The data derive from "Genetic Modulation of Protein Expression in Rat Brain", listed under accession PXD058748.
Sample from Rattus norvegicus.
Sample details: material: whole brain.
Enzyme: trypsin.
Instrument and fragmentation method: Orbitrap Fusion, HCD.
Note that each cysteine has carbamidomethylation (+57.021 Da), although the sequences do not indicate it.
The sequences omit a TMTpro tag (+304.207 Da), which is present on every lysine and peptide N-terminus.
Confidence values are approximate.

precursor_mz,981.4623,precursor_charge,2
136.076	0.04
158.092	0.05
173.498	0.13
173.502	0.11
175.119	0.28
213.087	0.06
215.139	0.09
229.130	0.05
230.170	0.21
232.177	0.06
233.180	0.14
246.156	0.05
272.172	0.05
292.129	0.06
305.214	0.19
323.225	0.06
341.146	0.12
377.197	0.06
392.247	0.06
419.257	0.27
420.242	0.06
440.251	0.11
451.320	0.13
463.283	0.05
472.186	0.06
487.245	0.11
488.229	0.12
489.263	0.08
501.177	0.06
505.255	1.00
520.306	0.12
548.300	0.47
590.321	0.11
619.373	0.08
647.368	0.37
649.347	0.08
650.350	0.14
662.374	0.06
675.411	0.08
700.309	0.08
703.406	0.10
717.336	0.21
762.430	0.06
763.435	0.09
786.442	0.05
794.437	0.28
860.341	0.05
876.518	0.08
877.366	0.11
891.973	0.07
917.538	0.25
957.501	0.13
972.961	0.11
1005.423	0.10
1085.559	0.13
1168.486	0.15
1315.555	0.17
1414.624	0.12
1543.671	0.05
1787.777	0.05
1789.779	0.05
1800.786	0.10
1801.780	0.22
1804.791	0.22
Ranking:
* NEVFYQCPDQMAR (prob. 99%)
PTMs: only the fixed ones; Elemental formula: C78[13C]7H129N21[15N]2O26S2; Intensity explained: 62%; Protein: F-box only protein 3 (Fbxo3, D4ABP9); Location: 219-231; Protein's organism: Rattus norvegicus; Precursor neutral mass: 1960.910 Da; Stretches of unproven order: P8-D9
Peaks accounted for: Y immonium 136.076, y(1)-17 158.092, y(1) 175.119, internal PD 213.087, y(2)-17 229.130, y(2) 246.156, internal YQ 292.129, whole tag 305.214, internal PDQ 341.146, y(3) 377.197, b(1) 419.257, internal PDQM 472.186, y(4)-18 487.245, y(4)-17 488.229, internal QCPD 501.177, y(4) 505.255, a(2) 520.306, b(2) 548.300, a(3) 619.373, b(3) 647.368, y(6)-17 700.309, y(6) 717.336, b(4) 794.437, y(7)-17 860.341, y(7) 877.366, b(5) 957.501, y(8) 1005.423, b(6) 1085.559, y(9) 1168.486, y(10) 1315.555, y(11) 1414.624, y(12) 1543.671